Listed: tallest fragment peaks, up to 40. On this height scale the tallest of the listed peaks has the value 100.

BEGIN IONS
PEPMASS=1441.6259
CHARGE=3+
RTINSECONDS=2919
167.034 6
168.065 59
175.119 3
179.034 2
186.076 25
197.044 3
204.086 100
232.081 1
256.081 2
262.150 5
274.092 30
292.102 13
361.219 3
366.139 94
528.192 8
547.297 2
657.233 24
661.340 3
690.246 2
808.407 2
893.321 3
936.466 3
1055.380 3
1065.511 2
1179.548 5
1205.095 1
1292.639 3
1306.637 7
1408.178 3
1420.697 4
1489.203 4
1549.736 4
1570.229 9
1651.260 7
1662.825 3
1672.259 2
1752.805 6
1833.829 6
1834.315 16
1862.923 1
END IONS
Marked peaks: 175.119: y1 | 262.150: y2 | 361.219: y3 | 547.297: y4 | 661.340: y5 | 808.407: y6 | 936.466: y7 | 1065.511: y8 | 1179.548: y9 | 1292.639: y10 | 1420.697: y11 | 1549.736: y12 | 1662.825: y13 | 168.065: HexNAc-2H2O oxonium | 186.076: HexNAc-H2O oxonium | 204.086: HexNAc oxonium | 274.092: NeuAc-H2O oxonium | 292.102: NeuAc oxonium | 366.139: HexHexNAc oxonium | 528.192: Hex2HexNAc oxonium | 657.233: HexHexNAcNeuAc oxonium | 1205.095: Y0^2 | 1306.637: Y1^2 | 1408.178: Y2^2 | 1489.203: Y3^2 | 1570.229: Y4^2 | 1651.260: Y5^2
Candidate sequences:
* MLN(+1913.68)TSSLLEQLNEQFNWVSR (confidence 90%)
Elemental formula: C178H284N34O87S
Backbone bonds with an ion: 13 of 19
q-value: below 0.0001
Order taken from the database: M1-L7

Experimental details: Sample details: material: plasma. The proteins were cleaved with trypsin. MS2 fragmentation method: HCD.